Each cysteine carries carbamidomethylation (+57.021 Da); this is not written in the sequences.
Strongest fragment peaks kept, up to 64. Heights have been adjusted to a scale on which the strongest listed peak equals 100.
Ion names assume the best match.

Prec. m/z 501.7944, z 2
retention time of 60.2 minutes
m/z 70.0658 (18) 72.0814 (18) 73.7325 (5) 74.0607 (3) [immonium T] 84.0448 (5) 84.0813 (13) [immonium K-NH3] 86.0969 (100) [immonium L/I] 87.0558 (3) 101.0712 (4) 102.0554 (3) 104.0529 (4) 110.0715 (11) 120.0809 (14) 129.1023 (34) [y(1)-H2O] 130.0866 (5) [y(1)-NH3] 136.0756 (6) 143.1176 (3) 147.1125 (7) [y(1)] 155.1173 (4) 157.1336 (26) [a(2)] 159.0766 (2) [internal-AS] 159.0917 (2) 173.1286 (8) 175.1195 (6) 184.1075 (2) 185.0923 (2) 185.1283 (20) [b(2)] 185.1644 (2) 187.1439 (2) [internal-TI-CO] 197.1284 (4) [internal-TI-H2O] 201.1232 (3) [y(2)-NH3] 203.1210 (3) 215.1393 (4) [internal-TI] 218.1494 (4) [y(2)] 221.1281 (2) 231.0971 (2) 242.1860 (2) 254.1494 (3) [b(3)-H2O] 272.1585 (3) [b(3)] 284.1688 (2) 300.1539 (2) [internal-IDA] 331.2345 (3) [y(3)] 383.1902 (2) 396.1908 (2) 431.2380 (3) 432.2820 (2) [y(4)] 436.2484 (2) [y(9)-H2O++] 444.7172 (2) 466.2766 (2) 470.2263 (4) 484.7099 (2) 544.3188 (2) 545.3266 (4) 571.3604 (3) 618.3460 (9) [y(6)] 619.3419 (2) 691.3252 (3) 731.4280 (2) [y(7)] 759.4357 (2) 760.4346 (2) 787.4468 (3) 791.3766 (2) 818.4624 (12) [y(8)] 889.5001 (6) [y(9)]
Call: IASIDATIAK
Posterior probability: 0.99
Monoisotopic mass: 1001.5757 Da | Mass error: -1.5 ppm | Intensity explained: 62% | Bonds covered: 8 of 9 | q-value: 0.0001 | Protein match: FAD-binding PCMH-type domain-containing protein (NEMVEDRAFT_v1g50036, A7RU77) | Location: 539-548 | Species: Nematostella vectensis

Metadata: Sample: Nematostella vectensis. The proteins had been digested by trypsin. Fragmentation: HCD; instrument: Q Exactive.